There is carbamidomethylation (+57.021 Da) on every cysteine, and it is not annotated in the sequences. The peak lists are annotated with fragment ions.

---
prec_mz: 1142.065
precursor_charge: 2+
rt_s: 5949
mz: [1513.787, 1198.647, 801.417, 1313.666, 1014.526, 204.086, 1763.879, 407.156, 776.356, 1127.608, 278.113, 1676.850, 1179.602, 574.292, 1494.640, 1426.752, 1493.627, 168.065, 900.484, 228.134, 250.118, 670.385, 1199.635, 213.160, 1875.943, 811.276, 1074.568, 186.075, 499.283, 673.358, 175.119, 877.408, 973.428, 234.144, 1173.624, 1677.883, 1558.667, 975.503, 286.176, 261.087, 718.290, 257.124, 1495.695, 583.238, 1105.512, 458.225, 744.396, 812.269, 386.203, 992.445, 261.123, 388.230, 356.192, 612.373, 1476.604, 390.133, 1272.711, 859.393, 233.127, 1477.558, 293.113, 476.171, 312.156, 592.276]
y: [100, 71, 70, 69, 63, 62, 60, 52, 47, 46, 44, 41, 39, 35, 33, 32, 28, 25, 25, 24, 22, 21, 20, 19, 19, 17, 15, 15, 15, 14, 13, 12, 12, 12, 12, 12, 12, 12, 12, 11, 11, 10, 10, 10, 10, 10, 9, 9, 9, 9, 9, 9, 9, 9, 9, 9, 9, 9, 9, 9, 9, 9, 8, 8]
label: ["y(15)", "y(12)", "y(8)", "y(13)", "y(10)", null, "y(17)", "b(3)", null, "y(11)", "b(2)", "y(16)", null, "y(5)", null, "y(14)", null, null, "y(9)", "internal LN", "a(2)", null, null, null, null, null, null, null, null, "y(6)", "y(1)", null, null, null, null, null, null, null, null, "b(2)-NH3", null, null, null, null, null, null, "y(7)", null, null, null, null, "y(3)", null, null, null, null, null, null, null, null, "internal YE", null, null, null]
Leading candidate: NYELSYSLDALNVGAVGEVNR (very strong)
Modified residues: none
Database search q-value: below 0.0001

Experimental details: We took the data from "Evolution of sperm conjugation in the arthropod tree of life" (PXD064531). Conditions of this sample: organism: Cuerna striata; material: spermatostyles (pooled from several males); extract: SDS-PAGE gel slice, in-gel tryptic digest; fraction: gel slice 3. Enzyme used for proteolysis: trypsin. Instrument: Orbitrap Fusion Lumos.